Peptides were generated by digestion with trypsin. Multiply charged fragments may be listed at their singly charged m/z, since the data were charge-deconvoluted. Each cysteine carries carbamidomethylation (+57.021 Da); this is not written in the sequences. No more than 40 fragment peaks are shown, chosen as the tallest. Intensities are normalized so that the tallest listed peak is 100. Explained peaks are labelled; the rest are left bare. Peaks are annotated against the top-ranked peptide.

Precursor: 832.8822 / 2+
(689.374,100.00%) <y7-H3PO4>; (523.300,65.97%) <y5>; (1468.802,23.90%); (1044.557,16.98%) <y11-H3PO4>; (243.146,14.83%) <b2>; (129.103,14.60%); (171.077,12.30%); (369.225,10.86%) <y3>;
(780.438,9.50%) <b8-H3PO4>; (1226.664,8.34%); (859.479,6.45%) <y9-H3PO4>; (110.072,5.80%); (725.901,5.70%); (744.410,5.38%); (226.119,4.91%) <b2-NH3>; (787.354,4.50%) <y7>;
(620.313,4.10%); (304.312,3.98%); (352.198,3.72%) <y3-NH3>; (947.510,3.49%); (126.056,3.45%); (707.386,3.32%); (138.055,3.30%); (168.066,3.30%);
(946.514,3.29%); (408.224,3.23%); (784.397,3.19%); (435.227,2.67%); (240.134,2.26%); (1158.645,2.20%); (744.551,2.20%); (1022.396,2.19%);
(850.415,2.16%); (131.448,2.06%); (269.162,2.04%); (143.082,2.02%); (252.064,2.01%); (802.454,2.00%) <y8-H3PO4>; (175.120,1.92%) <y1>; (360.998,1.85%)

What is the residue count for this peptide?
A total of 15 residues.

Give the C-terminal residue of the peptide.
The residue is arginine (R).

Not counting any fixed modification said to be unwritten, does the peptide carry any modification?
Yes, specifically phosphorylation on S3 and phosphorylation on S10.

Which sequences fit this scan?
KNS(+79.97)LGQGIPS(+79.97)PGPPR 99%

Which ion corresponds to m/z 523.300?
Ion: y5. m/z: 523.300. Corresponds to the last 5 residues (PGPPR), charge 1+.

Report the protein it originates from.
Homeobox domain-containing protein (A0A913YDX1), residues 438 to 452 (not unique: other genes encoding it, 5).

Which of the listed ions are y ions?
y1, y3, y5 and y7.